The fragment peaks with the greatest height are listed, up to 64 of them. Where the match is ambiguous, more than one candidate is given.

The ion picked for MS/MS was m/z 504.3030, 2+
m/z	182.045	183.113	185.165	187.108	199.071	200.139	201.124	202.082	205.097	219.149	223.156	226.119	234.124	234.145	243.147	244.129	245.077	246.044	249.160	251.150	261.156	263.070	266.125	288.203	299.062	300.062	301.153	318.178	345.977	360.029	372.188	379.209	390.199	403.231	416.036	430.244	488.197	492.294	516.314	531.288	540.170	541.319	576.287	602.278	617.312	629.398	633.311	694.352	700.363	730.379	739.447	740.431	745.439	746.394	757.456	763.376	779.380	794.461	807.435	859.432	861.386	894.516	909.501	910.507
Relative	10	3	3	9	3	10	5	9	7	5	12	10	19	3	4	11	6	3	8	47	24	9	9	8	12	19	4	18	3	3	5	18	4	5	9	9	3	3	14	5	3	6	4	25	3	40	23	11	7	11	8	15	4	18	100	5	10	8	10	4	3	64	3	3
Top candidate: IHQILLDR (confidence 0.99)
Molecular formula: C45H78N14O12
Monoisotopic mass: 1006.5924 Da
Precursor mass error: -0.9 ppm
Intensity explained: 44%
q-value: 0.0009
Organism: Saccharomyces cerevisiae
Measured neutral mass: 1006.591 Da
Identified fragments:
223.16 a2
251.15 b2
266.13 int HQ
379.21 b3
403.23 y3
492.29 b4
516.31 y4
629.40 y5
739.45 y6-H2O
740.43 y6-NH3
757.46 y6
894.52 y7

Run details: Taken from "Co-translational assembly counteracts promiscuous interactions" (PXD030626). Sample: Saccharomyces cerevisiae. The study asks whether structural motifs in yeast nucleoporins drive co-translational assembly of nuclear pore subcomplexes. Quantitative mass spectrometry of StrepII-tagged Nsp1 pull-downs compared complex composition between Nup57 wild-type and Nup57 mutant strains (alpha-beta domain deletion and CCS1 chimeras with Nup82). The sample: material: affinity pull-down eluate. Digestion was done with trypsin. Mass spectrometer: Orbitrap Fusion Lumos. Fragments with a clear isotope pattern were recalculated as singly charged ions.